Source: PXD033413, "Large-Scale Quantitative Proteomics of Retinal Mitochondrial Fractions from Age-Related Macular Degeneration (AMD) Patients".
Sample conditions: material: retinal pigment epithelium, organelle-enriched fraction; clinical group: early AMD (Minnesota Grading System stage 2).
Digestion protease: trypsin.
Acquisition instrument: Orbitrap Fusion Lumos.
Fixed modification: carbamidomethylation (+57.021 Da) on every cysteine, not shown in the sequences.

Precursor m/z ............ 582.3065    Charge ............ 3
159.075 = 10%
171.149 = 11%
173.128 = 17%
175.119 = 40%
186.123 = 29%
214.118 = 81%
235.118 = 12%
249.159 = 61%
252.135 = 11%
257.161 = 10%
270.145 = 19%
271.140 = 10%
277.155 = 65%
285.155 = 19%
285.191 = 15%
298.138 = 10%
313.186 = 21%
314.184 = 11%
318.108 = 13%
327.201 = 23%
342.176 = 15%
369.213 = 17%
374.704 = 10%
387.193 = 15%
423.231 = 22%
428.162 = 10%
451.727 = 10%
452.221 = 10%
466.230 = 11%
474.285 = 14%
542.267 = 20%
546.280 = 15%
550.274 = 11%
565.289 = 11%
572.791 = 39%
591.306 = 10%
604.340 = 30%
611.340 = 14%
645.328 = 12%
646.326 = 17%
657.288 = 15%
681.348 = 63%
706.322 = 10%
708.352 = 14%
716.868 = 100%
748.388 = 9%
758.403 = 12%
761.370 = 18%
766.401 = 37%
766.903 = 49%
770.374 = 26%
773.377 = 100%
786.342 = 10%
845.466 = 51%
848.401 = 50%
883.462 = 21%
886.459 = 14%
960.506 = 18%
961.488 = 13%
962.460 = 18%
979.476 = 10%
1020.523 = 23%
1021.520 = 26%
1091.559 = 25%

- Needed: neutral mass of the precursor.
  Subtract 1.00728 from the m/z and multiply the result by 3: 1743.898 Da.

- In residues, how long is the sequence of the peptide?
  18 residues.

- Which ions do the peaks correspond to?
  y14(2+) = 716.868; b3 = 214.118; y13(2+) = 681.348; y15(2+) iso1 = 766.903; y15(2+) = 766.401; a3 = 186.123; y9 iso1 = 1021.520; y7 = 770.374; y10 = 1091.559; y9 = 1020.523; internal GVVA = 327.201; b6-H2O = 423.231; y8 = 883.462; b4 = 313.186; y5 = 542.267; internal NVA = 285.155; internal VAGN = 342.176; a4 = 285.191; y10(2+) = 546.280; y6 = 657.288; y14-NH3(2+) = 708.352; internal GNV = 271.140

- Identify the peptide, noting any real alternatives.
  GGVVAGNVAHILDSNHGK - secure

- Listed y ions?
  y5, y6, y7, y8, y9, y10, y13, y14 and y15.